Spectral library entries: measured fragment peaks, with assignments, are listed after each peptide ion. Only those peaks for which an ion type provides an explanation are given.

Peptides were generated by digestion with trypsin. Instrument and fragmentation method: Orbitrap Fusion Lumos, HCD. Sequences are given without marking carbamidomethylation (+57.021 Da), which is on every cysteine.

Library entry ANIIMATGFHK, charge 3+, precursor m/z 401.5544
120.082 10 F immonium
129.104 19 y1-H2O
130.087 11 y1-NH3
147.114 14 y1
158.094 13 a2
169.062 46 b2-NH3
175.092 24 int MA-CO
186.089 76 b2
199.182 50 int II-CO
200.141 56 int NI-CO
203.087 11 int MA
217.139 39 int IM-CO
227.178 17 int II
228.136 20 int NI
245.135 12 int IM
266.164 44 y2-H2O
284.174 77 y2
285.137 16 int FH
286.156 11 y5-H2O++
299.174 22 b3
342.159 13 int GFH
396.202 8 y7++
431.243 14 y3
443.208 15 int TGFH
488.266 39 y4
571.305 16 y5-H2O
589.315 64 y5
642.343 30 y6-H2O
660.353 100 y6
773.384 21 y7-H2O
791.395 88 y7
904.478 21 y8
Chance of being right: 99%

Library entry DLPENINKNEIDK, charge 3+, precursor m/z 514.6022
129.103 13 y1-H2O
130.087 9 y1-NH3
147.114 16 y1
199.110 13 int PE-CO
201.125 100 a2
227.105 12 int PE
229.120 10 b2
244.094 4 int EN
262.142 15 y2
341.148 19 int PEN
375.226 6 y3
438.563 12 y11+++
454.235 5 b8-NH3++
544.291 10 y9++
599.811 5 y10-H2O++
600.302 6 y5-H2O
608.815 8 y10++
618.315 10 y5
648.829 6 y11-NH3++
657.344 51 y11++
746.410 5 y6
973.542 6 y8
1087.584 11 y9
Chance of being right: 99%

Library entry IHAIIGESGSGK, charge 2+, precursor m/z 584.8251
110.072 35 H immonium
129.103 21 y1-H2O
147.114 11 y1
223.157 17 a2
251.153 82 b2
322.189 47 b3
435.222 21 y5
528.283 44 y11++
621.290 27 y7
734.372 40 y8
847.459 31 y9
918.499 100 y10
Chance of being right: 99%

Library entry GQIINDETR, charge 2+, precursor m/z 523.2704
158.093 5 a2
169.062 25 b2-NH3
175.120 10 y1
186.089 78 b2
199.181 7 int II-CO
227.178 5 int II
259.141 4 y2-NH3
276.168 13 y2
299.174 18 b3
405.212 13 y3
520.239 12 y4
617.258 8 y5-NH3
634.285 61 y5
730.348 8 y6-NH3
747.370 100 y6
860.451 82 y7
Chance of being right: 99%

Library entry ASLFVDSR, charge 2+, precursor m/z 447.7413
120.082 22 F immonium
131.083 9 a2
141.067 3 b2-H2O
158.094 4 y1-NH3
159.078 9 b2
173.130 14 int SL-CO
175.121 13 y1
183.114 2 int SL-H2O
201.125 4 int SL
203.068 1 int DS
219.151 7 int FV-CO
233.167 16 int LF-CO
244.141 2 y2-H2O
244.168 2 a3
245.127 6 y2-NH3
247.145 3 int FV
254.153 19 b3-H2O
261.163 8 int LF
262.153 100 y2
272.163 3 b3
312.163 1 y5++
348.192 1 int SLF
360.155 6 y3-NH3
360.234 2 int LFV
362.174 2 int FVD
377.182 19 y3
459.224 3 y4-NH3
476.251 42 y4
605.309 2 y5-H2O
606.294 3 y5-NH3
623.321 93 y5
736.407 23 y6
805.435 2 y7-H2O
823.438 9 y7
Chance of being right: 99%

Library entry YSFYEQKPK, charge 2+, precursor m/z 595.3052
120.081 32 F immonium
129.102 72 y1-H2O
136.076 100 Y immonium
147.114 24 y1
244.169 37 y2
372.263 26 y3
513.767 33 y8++
792.432 61 y6
939.502 40 y7
1026.530 59 y8
Chance of being right: 99%